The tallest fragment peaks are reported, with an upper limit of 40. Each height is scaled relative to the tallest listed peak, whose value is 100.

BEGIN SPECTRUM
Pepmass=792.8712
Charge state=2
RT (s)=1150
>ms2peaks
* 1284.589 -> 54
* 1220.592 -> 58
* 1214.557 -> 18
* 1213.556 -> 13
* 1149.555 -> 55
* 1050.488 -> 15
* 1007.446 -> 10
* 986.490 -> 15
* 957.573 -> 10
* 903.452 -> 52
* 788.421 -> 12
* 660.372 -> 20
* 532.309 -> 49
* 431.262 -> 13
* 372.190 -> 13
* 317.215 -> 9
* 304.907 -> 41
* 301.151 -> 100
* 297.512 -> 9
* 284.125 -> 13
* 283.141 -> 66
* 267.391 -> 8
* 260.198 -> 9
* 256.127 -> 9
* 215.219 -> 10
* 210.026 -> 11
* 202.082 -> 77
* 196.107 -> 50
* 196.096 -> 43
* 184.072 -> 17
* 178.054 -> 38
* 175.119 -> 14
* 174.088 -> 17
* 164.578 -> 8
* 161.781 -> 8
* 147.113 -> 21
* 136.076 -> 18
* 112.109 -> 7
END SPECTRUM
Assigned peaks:
m/z 147.11: y1
m/z 260.20: y2
m/z 431.26: y4
m/z 532.31: y5
m/z 660.37: y6
m/z 788.42: y7
m/z 903.45: y8
m/z 1050.49: y9
m/z 1213.56: y10
m/z 1284.59: y11
m/z 202.08: b2
m/z 301.15: b3
m/z 372.19: b4
m/z 986.49: y9-CH4SO
m/z 1149.56: y10-CH4SO
m/z 1220.59: y11-CH4SO
m/z 184.07: b2-H2O
m/z 283.14: b3-H2O
m/z 284.13: b3-NH3
m/z 174.09: a2
m/z 136.08: imm Y
m/z 1214.56: y10 isotope
Suggested sequence: NSVAYM[Oxidation]DQQTGNLK (99%)
PTMs: oxidation on M6 | Elemental formula: C65H105N19O25S | Calculated monoisotopic mass: 1583.7250 Da | Intensity explained: 72% | Bonds covered: 11 of 13 | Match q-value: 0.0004 | From protein: Collagen alpha-1(I) chain (COL1A1, P02452) | Location: 1372-1385

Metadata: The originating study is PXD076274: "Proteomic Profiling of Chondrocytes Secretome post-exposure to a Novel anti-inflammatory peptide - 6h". Sample organism: Homo sapiens. The sample: strain: SW1353. Proteins were digested with trypsin. Instrument used: Q Exactive HF.